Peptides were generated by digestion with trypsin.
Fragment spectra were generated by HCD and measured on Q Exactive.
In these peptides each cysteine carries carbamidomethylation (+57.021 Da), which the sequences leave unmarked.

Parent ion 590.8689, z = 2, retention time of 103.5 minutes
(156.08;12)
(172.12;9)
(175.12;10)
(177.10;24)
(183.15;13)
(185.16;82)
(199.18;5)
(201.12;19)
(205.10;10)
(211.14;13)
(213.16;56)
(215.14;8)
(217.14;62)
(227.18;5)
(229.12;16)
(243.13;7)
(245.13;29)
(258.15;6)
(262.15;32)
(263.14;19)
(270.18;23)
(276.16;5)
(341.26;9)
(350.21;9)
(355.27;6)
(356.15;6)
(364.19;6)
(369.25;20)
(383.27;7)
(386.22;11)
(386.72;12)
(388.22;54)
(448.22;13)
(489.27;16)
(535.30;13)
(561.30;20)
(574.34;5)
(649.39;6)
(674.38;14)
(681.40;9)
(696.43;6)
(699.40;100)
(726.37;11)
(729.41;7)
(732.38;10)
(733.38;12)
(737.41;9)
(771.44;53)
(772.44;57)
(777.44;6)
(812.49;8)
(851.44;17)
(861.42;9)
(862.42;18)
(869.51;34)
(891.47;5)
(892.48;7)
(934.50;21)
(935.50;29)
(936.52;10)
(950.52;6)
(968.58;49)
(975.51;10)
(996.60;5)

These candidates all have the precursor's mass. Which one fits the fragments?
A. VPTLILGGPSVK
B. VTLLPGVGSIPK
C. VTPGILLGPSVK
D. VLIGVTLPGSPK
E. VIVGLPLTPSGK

Answer: E, VIVGLPLTPSGK. b and y ions that find a matching peak: 0 for A, 1 for B, 1 for C, 6 for D and 9 for E.

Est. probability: 99%
Peak identities: 185.16 -> a2 | 213.16 -> b2 | 270.18 -> IVG internal | 341.26 -> a4 | 350.21 -> y7²⁺ | 369.25 -> b4 | 383.27 -> IVGL internal | 388.22 -> y4 | 489.27 -> y5 | 681.40 -> y7-H2O | 699.40 -> y7 | 812.49 -> y8 | 869.51 -> y9 | 968.58 -> y10